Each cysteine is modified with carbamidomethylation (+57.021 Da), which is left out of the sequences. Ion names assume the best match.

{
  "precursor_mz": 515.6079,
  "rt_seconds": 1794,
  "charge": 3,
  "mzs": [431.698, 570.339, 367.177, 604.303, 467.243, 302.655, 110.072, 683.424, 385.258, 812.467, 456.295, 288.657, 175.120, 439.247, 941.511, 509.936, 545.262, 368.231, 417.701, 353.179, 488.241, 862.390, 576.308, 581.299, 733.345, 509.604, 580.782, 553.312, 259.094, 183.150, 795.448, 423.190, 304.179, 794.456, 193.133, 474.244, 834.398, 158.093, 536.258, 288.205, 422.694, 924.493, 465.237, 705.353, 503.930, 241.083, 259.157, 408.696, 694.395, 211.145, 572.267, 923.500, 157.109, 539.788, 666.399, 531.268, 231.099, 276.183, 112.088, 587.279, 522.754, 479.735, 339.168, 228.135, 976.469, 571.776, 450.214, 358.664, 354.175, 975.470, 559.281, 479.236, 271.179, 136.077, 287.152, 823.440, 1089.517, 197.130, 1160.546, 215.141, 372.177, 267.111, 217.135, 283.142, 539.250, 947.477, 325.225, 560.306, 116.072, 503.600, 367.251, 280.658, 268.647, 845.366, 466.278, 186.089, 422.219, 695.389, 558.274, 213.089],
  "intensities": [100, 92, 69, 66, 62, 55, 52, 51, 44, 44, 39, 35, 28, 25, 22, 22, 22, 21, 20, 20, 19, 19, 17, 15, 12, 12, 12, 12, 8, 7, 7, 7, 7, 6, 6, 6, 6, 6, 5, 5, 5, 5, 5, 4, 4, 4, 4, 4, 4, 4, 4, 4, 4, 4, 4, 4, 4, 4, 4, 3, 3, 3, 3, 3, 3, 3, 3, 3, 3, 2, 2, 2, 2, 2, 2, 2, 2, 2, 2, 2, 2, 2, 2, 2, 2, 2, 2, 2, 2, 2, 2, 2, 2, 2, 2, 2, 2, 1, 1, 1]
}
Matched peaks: 175.120 = y1 +R, 288.205 = y2 +I, 385.258 = y3 +P, 193.133 = y3++, 456.295 = y4 +A, 570.339 = y5 +N, 683.424 = y6 +L, 812.467 = y7 +E, 941.511 = y8 +E, 539.788 = y9++ +H, 304.179 = b2 +RF, 467.243 = b3 +Y, 604.303 = b4 +H, 302.655 = b4++, 733.345 = b5 +E, 367.177 = b5++, 862.390 = b6 +E, 431.698 = b6++, 975.470 = b7 +L, 488.241 = b7++, 1089.517 = b8 +N, 545.262 = b8++, 1160.546 = b9 +A, 580.782 = b9++, 157.109 = y1-H2O, 158.093 = y1-NH3, 271.179 = y2-NH3, 368.231 = y3-NH3, 553.312 = y5-NH3, 666.399 = y6-NH3, 794.456 = y7-H2O, 795.448 = y7-NH3, 923.500 = y8-H2O, 924.493 = y8-NH3, 287.152 = b2-NH3, 450.214 = b3-NH3, 587.279 = b4-NH3, 358.664 = b5-NH3++, 845.366 = b6-NH3, 422.694 = b6-H2O++, 423.190 = b6-NH3++, 479.236 = b7-H2O++, 536.258 = b8-H2O++, 571.776 = b9-H2O++, 572.267 = b9-NH3++, 276.183 = a2, 439.247 = a3, 576.308 = a4, 705.353 = a5, 834.398 = a6, 947.477 = a7, 509.604 = precursor-H2O+++, 509.936 = precursor-NH3+++, 183.150 = int PI-CO, 186.089 = int NA, 211.145 = int PI, 228.135 = int LN, 231.099 = int EE-CO, 241.083 = int EE-H2O, 259.094 = int EE, 267.111 = int HE, 283.142 = int NAP, 372.177 = int EEL, 110.072 = H immonium, 112.088 = R-NH3 immonium, 136.077 = Y immonium, 976.469 = b7 iso1
Likeliest peptide: RFYHEELNAPIR (99%)
PTMs: none | Chemical formula: C70H105N21O19 | Calculated mass: 1543.7896 Da | Precursor error: +8.0 ppm | From protein: Splicing factor C9orf78 (C9orf78, Q9NZ63) | Neutral mass: 1543.802 Da

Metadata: The sample is from Homo sapiens. How were the ions fragmented? By HCD.